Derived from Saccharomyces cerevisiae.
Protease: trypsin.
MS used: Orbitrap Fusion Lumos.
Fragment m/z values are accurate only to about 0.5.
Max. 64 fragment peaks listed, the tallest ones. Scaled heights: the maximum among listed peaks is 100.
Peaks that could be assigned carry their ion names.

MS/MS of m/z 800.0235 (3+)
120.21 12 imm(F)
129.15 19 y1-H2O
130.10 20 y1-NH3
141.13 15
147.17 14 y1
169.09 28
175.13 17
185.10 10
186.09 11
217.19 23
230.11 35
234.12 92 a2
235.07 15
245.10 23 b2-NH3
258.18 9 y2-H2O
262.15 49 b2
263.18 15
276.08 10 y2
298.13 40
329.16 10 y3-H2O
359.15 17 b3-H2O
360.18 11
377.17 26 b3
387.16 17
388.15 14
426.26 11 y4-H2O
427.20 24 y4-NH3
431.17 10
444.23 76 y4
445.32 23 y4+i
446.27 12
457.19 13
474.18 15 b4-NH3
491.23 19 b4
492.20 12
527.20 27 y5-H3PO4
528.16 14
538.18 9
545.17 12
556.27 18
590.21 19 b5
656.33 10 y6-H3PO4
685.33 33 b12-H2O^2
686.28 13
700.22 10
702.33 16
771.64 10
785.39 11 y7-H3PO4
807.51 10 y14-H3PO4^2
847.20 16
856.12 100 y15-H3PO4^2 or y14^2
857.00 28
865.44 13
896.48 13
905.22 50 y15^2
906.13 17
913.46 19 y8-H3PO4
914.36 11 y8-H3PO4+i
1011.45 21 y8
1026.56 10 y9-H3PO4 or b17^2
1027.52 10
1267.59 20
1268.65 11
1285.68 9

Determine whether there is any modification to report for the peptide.
Yes, it carries phosphorylation on T16.

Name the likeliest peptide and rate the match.
NFDNVPAEEEEIKEET(ph)PAEK
ID confidence: very high, 99%
Other candidates: none found

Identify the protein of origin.
Leucine--tRNA ligase, cytoplasmic (CDC60, P26637), residues 127 to 146.

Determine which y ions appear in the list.
y1, y2, y4, y8 and y15.

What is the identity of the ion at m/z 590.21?
The ion observed at m/z 590.21 is b5. It represents the first 5 residues (NFDNV), charge 1+.

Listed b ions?
b2, b3, b4 and b5.